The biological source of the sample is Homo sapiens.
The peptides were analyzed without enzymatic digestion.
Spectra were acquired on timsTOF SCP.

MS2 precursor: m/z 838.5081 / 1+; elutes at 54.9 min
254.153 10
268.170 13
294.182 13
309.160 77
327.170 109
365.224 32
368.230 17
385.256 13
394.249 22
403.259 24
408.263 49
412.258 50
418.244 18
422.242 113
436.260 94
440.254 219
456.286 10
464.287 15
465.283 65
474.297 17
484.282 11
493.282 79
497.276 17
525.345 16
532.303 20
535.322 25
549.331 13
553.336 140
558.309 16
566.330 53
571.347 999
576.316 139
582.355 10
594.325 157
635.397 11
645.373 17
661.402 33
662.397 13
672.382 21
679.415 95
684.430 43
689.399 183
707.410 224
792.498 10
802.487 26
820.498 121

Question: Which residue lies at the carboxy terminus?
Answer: L/I, leucine or isoleucine.

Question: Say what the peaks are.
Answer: {"y4": 403.259, "y5": 474.297, "y6": 571.347, "y7": 684.430, "b3": 268.170, "b4": 365.224, "b5": 436.260, "b6": 493.282, "b7": 594.325, "b8": 707.410, "y4-H2O": 385.256, "y5-H2O": 456.286, "y6-H2O": 553.336, "b5-H2O": 418.244, "b7-H2O": 576.316, "b8-H2O": 689.399, "a5": 408.263, "a6": 465.283, "a7": 566.330, "a8": 679.415, "precursor-H2O": 820.498, "internal PAGT": 327.170, "internal PAGTI": 440.254}

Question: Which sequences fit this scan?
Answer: GPLPAGTIL [0.99]